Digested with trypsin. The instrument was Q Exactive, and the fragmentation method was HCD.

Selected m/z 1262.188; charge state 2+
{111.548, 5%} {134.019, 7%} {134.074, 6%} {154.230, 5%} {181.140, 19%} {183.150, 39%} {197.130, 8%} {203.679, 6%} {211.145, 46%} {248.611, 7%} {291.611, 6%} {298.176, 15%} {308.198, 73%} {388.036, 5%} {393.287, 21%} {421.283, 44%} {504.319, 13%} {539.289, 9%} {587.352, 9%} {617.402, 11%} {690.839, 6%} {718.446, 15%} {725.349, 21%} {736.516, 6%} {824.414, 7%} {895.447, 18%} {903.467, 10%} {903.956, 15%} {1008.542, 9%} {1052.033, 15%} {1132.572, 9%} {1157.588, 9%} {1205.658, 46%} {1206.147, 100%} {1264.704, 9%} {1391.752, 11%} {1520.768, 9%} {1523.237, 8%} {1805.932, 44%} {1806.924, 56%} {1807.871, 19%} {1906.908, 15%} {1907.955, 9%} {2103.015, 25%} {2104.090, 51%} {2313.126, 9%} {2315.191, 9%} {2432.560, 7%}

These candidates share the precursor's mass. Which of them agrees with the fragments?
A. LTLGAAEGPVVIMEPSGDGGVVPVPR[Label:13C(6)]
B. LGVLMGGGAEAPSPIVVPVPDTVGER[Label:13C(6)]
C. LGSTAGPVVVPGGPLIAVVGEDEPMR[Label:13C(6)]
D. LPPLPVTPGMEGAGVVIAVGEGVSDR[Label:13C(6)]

Answer: D

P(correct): 0.99
Annotated peaks:
y1 181.14
a2 183.15
PV internal 197.13
b2 211.15
PVT internal 298.18
b3 308.20
a4 393.29
b4 421.28
PPLPV internal 504.32
y5 539.29
b6 617.40
b7 718.45
y7 725.35
y8 824.41
y9 895.45
y19++ 903.47
y10 1008.54
y22++ 1052.03
y25++ 1205.66
y15 1391.75
y19 1805.93
y19 M+1 1806.92